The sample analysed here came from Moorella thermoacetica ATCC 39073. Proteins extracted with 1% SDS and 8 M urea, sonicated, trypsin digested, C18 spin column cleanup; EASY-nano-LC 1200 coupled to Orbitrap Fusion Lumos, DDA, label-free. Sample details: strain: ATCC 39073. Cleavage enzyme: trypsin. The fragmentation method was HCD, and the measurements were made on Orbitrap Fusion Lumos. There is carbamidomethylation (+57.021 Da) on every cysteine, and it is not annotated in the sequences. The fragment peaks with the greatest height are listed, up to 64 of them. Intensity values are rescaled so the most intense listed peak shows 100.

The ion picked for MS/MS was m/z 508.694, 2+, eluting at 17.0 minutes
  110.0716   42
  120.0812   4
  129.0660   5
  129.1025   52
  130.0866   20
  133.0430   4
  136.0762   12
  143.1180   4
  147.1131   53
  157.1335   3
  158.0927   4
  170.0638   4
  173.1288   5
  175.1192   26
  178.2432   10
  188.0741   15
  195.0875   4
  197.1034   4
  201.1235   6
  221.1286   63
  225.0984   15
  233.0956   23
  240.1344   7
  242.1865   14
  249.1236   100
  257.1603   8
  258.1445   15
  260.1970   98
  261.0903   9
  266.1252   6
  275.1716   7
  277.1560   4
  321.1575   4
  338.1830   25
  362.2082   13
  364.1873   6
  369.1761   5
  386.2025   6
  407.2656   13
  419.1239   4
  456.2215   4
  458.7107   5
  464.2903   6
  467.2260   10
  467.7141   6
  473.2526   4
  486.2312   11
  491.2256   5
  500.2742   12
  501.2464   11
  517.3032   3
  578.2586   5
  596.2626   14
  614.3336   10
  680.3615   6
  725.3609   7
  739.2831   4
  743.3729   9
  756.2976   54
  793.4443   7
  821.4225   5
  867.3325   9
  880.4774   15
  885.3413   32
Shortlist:
#1 MECEEYR	99%
PTMs: only the fixed ones
Chemical formula: C40H61N11O16S2
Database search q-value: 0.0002
Order not shown by the fragments: none
Fragment assignments: 133.0430 = immonium C(cam), 136.0762 = immonium Y, 158.0927 = y_1-NH3, 175.1192 = y_1, 233.0956 = a_2, 261.0903 = b_2, 321.1575 = y_2-NH3, 338.1830 = y_2, 419.1239 = internal-ECE, 467.2260 = y_3, 578.2586 = y_4-H2O, 596.2626 = y_4, 756.2976 = y_5, 867.3325 = y_6-H2O, 885.3413 = y_6
Probably mixed in: HSLYLEQK [z=2] - 147.1131 = y_1, 225.0984 = b_2, 275.1716 = y_2, 501.2464 = b_4, 614.3336 = b_5, 680.3615 = y_5, 743.3729 = b_6, 793.4443 = y_6, 880.4774 = y_7